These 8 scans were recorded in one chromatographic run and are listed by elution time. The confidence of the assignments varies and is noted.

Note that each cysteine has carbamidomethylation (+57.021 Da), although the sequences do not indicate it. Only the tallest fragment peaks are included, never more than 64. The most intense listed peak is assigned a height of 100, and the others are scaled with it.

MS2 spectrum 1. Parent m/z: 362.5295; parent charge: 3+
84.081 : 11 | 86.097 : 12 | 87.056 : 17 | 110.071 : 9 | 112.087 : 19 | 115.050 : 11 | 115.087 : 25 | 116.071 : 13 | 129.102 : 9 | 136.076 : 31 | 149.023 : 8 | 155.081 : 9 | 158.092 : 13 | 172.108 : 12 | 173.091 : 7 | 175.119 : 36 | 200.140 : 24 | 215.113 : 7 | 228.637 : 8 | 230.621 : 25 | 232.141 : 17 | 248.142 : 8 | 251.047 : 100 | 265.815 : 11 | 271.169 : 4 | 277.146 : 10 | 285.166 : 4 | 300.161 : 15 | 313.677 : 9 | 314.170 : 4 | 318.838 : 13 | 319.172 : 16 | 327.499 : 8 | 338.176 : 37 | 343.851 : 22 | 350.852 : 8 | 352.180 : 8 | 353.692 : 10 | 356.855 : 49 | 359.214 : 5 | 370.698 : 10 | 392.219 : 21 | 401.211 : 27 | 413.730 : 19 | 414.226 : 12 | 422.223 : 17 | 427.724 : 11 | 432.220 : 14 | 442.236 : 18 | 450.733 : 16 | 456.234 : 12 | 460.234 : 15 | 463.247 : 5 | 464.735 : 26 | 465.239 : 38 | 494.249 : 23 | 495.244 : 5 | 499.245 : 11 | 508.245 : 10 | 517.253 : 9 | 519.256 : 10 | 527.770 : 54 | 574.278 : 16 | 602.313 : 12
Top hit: GGR[+14.0157]GR[+14.0157]GGPMGR
Probability correct: 90%
Other candidates: none
Fragment matches: 87.056 -> a2, 112.087 -> R-NH3 immonium, 115.050 -> b2, 158.092 -> y1-NH3, 175.119 -> y1, 215.113 -> y2-NH3, 230.621 -> y4++, 232.141 -> y2, 248.142 -> b5-NH3++, 285.166 -> b3, 313.677 -> b7++, 353.692 -> b8-NH3++, 356.855 -> prec-NH3+++, 401.211 -> y8++, 427.724 -> b9++, 456.234 -> b10++, 460.234 -> y4, 517.253 -> y5, 574.278 -> y6

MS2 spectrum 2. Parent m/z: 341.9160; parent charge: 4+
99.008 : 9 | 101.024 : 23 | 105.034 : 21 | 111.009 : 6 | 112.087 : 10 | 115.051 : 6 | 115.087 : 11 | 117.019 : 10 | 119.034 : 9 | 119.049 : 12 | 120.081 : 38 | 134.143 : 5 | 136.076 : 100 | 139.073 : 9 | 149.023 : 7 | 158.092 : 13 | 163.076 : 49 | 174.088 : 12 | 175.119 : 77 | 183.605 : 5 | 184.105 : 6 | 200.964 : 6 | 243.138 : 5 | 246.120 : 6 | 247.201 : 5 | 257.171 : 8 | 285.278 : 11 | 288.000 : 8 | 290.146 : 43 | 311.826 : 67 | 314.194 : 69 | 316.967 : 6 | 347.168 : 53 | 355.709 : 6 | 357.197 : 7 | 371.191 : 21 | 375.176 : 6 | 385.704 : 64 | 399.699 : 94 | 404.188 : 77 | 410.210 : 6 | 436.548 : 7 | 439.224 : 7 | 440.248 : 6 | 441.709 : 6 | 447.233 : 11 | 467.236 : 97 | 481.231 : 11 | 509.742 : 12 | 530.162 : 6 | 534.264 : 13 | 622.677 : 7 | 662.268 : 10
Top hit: GGRGGDR[+28.0313]GGYGGDR
Probability correct: 40%
Other candidates: GGR[+28.0313]GGDRGGYGGDR, 40%
Positional isomers that this scan does not fully resolve.
Fragment matches, taking the likeliest candidate: 112.087 -> R-NH3 immonium, 115.051 -> b2, 136.076 -> Y immonium, 158.092 -> y1-NH3, 174.088 -> y3++, 175.119 -> y1, 290.146 -> y2, 347.168 -> y3, 371.191 -> b8++, 399.699 -> b9++, 404.188 -> y4, 436.548 -> y13+++, 481.231 -> b10++, 509.742 -> b11++

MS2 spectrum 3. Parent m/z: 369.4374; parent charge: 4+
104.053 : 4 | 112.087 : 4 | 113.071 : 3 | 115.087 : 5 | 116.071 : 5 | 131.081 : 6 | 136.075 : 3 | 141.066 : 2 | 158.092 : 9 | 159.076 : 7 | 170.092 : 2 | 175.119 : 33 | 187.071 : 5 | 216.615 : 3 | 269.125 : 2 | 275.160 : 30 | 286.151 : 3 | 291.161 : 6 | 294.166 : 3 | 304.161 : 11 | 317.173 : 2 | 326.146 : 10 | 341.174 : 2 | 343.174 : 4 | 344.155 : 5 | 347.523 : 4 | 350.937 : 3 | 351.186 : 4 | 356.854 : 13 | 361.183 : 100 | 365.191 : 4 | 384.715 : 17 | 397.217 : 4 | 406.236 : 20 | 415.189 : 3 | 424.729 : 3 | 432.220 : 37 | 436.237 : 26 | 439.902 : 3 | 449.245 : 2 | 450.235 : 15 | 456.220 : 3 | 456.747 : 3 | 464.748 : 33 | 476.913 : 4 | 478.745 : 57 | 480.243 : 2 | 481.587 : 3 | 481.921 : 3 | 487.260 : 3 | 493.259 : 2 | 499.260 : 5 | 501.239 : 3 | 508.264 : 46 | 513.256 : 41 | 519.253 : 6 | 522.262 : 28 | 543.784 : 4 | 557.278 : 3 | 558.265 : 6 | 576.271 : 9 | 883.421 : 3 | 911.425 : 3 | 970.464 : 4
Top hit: GGR[+28.0313]GGGR[+28.0313]GGMGSAGER
Probability correct: 35%
Other candidates: none
Fragment matches: 104.053 -> M immonium, 112.087 -> R-NH3 immonium, 131.081 -> int(SA-CO), 141.066 -> int(SA-H2O), 158.092 -> y1-NH3, 159.076 -> int(SA), 170.092 -> b4-NH3++, 175.119 -> y1, 187.071 -> int(GE), 216.615 -> y4++, 286.151 -> y2-H2O, 304.161 -> y2, 343.174 -> y3-H2O, 344.155 -> y3-NH3, 361.183 -> y3, 384.715 -> b9++, 415.189 -> y4-NH3, 432.220 -> y4, 450.235 -> b10++, 478.745 -> b11++, 501.239 -> y5-H2O, 513.256 -> b12-H2O++, 519.253 -> y5, 522.262 -> b12++, 558.265 -> y6-H2O, 576.271 -> y6

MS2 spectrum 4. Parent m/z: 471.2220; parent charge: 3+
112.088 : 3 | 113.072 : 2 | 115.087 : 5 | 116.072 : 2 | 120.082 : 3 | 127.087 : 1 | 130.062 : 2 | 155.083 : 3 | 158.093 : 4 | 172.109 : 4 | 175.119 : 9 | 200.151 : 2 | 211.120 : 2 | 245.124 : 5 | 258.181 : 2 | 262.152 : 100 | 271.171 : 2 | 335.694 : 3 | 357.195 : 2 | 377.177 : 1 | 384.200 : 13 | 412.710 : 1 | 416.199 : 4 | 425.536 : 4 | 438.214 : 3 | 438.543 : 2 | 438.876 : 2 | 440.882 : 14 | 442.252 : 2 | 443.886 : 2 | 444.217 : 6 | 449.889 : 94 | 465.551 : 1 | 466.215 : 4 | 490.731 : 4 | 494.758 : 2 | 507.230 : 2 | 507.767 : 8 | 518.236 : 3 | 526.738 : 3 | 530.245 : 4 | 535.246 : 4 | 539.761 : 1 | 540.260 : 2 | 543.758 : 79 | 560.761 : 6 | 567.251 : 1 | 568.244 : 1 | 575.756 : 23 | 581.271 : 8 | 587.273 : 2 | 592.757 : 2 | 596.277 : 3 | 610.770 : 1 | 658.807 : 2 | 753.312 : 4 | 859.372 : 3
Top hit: GR[+14.0157]GM[+15.9949]GR[+14.0157]GDGFDSR
Probability correct: 90%
Other candidates: none
Fragment matches: 112.088 -> R-NH3 immonium, 120.082 -> F immonium, 158.093 -> y1-NH3, 175.119 -> y1, 200.151 -> a2, 211.120 -> b2-NH3, 245.124 -> y2-NH3, 262.152 -> y2, 377.177 -> y3, 416.199 -> b8++, 449.889 -> prec-CH4SO+++, 465.551 -> prec-NH3+++, 490.731 -> y9++, 518.236 -> b10++, 560.761 -> y11-CH4SO++, 567.251 -> b11-NH3++, 575.756 -> b11++, 581.271 -> y5, 592.757 -> y11++, 753.312 -> y7

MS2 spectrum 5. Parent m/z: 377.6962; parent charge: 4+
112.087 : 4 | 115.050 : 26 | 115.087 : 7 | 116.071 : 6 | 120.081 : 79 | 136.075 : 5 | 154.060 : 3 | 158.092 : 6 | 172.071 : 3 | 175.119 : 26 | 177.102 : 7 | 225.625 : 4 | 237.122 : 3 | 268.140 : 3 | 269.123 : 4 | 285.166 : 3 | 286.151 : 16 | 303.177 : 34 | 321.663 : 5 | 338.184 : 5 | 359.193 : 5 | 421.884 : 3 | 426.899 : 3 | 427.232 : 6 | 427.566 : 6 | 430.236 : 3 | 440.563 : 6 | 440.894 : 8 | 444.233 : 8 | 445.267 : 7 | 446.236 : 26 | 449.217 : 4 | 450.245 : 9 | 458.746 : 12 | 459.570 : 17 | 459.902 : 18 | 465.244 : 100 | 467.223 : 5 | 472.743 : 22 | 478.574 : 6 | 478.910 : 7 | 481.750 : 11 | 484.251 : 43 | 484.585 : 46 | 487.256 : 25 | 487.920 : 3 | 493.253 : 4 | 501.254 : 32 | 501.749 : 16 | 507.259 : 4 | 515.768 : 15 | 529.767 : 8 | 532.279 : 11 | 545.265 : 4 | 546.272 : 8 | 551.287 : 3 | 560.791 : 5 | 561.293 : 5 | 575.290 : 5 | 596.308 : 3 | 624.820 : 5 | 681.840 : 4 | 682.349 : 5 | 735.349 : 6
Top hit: GGGGFR[+14.0157]GR[+14.0157]GGGGGFQR
Probability correct: 85%
Other candidates: none
Fragment matches: 112.087 -> R-NH3 immonium, 115.050 -> b2, 120.081 -> F immonium, 154.060 -> b3-H2O, 158.092 -> y1-NH3, 172.071 -> b3, 175.119 -> y1, 225.625 -> y3++, 285.166 -> y2-H2O, 286.151 -> y2-NH3, 303.177 -> y2, 427.232 -> y12+++, 427.566 -> y12+++ iso1, 444.233 -> b10++, 446.236 -> y13+++, 450.245 -> y3, 465.244 -> y14+++, 472.743 -> b11++, 481.750 -> y10++, 484.251 -> y15+++, 484.585 -> y15+++ iso1, 501.254 -> b12++, 529.767 -> b13++, 546.272 -> b6, 735.349 -> y8

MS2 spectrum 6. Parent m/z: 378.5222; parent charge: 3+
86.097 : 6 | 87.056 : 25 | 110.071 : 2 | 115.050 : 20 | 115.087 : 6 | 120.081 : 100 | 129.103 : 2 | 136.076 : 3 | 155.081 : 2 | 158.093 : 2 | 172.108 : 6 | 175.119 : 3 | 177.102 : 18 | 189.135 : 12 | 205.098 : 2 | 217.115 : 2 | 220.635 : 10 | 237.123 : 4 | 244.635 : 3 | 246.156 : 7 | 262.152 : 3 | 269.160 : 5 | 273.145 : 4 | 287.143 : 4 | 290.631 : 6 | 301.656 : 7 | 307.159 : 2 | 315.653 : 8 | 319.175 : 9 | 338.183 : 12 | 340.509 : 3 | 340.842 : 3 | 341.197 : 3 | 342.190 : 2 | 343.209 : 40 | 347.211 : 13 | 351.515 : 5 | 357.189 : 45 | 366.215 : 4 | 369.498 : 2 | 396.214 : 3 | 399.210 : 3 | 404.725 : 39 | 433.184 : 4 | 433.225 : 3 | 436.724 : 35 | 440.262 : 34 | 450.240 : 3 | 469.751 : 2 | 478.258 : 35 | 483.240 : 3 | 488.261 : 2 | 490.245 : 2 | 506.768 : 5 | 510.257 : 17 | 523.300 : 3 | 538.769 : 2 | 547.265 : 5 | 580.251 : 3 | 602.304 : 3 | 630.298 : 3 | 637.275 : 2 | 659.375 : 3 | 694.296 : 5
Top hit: GGFDR[+14.0157]M[+15.9949]PPGR[+14.0157]
Probability correct: 90%
Other candidates: none
Fragment matches: 87.056 -> a2, 115.050 -> b2, 120.081 -> F immonium, 155.081 -> int(PG), 172.108 -> y3++, 177.102 -> int(GF-CO), 189.135 -> y1, 205.098 -> int(GF), 220.635 -> y4++, 246.156 -> y2, 340.509 -> y8+++, 340.842 -> y8+++ iso1, 343.209 -> y3, 357.189 -> prec-CH4SO+++, 404.725 -> y7-CH4SO++, 433.184 -> int(DR[+14.0157]M[+15.9949]), 436.724 -> y7++, 440.262 -> y4, 478.258 -> y8-CH4SO++, 490.245 -> int(GFDR[+14.0157]), 506.768 -> y9-CH4SO++, 510.257 -> y8++, 523.300 -> y5-CH4SO, 538.769 -> y9++, 547.265 -> b5, 580.251 -> int(FDR[+14.0157]M[+15.9949]), 630.298 -> b6-CH4SO, 694.296 -> b6

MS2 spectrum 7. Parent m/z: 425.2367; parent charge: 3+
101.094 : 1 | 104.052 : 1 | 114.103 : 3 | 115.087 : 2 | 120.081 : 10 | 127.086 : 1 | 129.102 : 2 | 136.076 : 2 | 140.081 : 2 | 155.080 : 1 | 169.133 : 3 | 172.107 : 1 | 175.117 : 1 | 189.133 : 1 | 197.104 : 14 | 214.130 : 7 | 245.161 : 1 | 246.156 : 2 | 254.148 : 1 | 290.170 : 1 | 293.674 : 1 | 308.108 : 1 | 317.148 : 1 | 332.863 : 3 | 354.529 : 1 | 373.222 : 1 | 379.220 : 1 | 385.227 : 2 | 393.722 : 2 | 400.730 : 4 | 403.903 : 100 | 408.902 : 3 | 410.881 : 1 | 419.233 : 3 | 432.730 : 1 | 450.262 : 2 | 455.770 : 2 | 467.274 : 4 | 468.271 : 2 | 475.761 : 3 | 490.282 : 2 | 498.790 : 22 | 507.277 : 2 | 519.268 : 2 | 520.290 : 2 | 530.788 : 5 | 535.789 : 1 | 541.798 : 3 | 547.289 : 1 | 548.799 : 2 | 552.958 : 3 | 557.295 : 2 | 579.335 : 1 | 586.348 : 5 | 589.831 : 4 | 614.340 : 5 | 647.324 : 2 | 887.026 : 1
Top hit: GRPVGFPM[+15.9949]R[+28.0313]GR
Probability correct: 85%
Other candidates: none
Fragment matches: 104.052 -> M immonium, 120.081 -> F immonium, 175.117 -> y1, 197.104 -> b2-NH3, 214.130 -> b2, 400.730 -> y7-CH4SO++, 403.903 -> prec-CH4SO+++, 419.233 -> prec-H2O+++, 432.730 -> y7++, 467.274 -> b5, 498.790 -> y9-CH4SO++, 530.788 -> y9++, 586.348 -> a6, 614.340 -> b6

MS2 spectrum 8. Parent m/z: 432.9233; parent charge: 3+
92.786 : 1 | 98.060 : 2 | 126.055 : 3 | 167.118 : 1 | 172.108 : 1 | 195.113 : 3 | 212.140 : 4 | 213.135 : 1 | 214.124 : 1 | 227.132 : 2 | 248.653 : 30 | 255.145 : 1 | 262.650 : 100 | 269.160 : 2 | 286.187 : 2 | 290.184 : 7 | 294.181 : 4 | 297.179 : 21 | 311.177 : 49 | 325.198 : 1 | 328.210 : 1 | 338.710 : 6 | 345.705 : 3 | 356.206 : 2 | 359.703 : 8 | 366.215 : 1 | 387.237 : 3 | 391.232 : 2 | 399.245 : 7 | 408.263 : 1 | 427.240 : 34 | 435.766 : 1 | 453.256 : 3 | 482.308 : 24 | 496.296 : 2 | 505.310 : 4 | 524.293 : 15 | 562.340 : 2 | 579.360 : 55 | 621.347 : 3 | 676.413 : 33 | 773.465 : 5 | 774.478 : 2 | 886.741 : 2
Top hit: GR[+14.0157]GAAPPPPPVPR[+14.0157]
Probability correct: 85%
Other candidates: none
Fragment matches: 167.118 -> int(PP-CO), 172.108 -> y1-NH3, 195.113 -> int(PP), 214.124 -> b5++, 262.650 -> b6++, 269.160 -> y2-NH3, 286.187 -> y2, 290.184 -> y5++, 294.181 -> int(PPV), 311.177 -> b7++, 328.210 -> a4, 338.710 -> y6++, 356.206 -> b4, 359.703 -> b8++, 387.237 -> y7++, 391.232 -> int(PPPV), 399.245 -> a5, 427.240 -> b5, 435.766 -> y8++, 482.308 -> y4, 496.296 -> a6, 524.293 -> b6, 579.360 -> y5, 621.347 -> b7, 676.413 -> y6, 773.465 -> y7

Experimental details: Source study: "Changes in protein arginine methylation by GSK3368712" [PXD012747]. Taxonomy: Homo sapiens. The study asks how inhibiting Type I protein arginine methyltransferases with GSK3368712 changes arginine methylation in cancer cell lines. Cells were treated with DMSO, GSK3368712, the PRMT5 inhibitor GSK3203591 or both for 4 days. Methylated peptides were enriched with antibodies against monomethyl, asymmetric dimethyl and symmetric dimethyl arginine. Urea lysis, reduction, alkylation, trypsin digestion, C18 desalting; immunoaffinity enrichment (MethylScan) with mono-methyl, asymmetric and symmetric dimethyl arginine motif antibodies; STAGE tip cleanup, secondary trypsin digest; label-free LC-MS/MS on Orbitrap Fusion Lumos. Peptides were produced with trypsin as the protease. Frag. method: HCD.